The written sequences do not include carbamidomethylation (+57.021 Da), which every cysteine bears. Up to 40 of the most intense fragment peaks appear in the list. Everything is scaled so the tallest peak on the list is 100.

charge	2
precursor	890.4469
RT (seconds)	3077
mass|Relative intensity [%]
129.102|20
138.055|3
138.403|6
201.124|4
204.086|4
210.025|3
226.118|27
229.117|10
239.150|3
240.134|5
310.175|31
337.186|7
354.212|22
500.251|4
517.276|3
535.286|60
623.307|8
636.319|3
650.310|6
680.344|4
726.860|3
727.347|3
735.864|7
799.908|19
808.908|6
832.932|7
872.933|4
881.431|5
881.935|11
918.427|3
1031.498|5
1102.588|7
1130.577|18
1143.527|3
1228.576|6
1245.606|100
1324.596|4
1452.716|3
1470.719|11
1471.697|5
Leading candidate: DLVKCRMQVDPQKY - 99%
Modified residues: only the fixed ones
Monoisotopic mass: 1778.8808 Da
Precursor mass error: -0.8 ppm
Intensity explained: 82%
Organism: Homo sapiens
Stretches of unproven order: C5-Q8, P11-Q12
Peak assignments:
y2 310.175
y4 535.286
y5 650.310
y10 1324.596
y11 1452.716
y11++ 726.860
y13++ 832.932
b2 229.117
b8 1031.498
b9 1130.577
b10 1245.606
b10++ 623.307
b12 1470.719
b12++ 735.864
b13++ 799.908
y4-H2O 517.276
b10-NH3 1228.576
b12-NH3++ 727.347
a2 201.124
a9 1102.588
precursor-H2O++ 881.431
precursor-NH3++ 881.935
PQ internal 226.118
PQK internal 354.212

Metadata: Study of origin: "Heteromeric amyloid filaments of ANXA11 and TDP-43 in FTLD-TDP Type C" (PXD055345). Organism: Homo sapiens. Sample conditions: material: prefrontal cortex, sarkosyl-insoluble filament extract; clinical group: FTLD-TDP type C; extract: sarkosyl-insoluble, chymotrypsin digest; fraction: 4. Peptides were produced with chymotrypsin as the protease. These are HCD spectra acquired on Q Exactive Plus.